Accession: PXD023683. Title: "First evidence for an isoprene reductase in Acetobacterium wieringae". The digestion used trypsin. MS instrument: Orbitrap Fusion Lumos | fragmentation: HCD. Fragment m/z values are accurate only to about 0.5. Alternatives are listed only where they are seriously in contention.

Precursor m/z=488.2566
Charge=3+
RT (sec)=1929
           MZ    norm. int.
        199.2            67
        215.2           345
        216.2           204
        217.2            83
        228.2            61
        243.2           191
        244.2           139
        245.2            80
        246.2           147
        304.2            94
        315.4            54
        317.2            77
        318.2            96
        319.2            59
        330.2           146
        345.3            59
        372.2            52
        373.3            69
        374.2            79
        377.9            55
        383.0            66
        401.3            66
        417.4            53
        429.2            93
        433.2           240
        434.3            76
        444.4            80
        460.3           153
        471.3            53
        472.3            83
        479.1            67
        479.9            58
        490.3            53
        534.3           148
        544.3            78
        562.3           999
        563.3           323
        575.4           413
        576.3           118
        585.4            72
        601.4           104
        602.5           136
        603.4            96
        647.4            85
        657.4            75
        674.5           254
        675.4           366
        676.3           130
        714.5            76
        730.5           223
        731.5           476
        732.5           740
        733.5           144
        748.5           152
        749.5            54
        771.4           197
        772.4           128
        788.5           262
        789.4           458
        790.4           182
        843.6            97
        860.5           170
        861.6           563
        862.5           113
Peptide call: RFEELNVDDVVK (confidence 99%)
Modified residues: none; Chemical formula: C64H103N17O22; Calculated mass: 1461.7464 Da; Cleavages seen: 9 of 11; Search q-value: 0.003; Measured neutral mass: 1461.748 Da; Order taken from the database: R1-F2, V11-K12
Fragment assignments:
ion	m/z
y2	246.2
b2	304.2
y3	345.3
b3	433.2
b3 iso1	434.3
y4	460.3
a4	534.3
b4-H2O	544.3
b4	562.3
b4 iso1	563.3
y5	575.4
y5 iso1	576.3
a5	647.4
y6	674.5
b5	675.4
b5 iso1	676.3
b6-H2O or y7-NH3	771.4
y7	788.5
b6	789.4
b6 iso1	790.4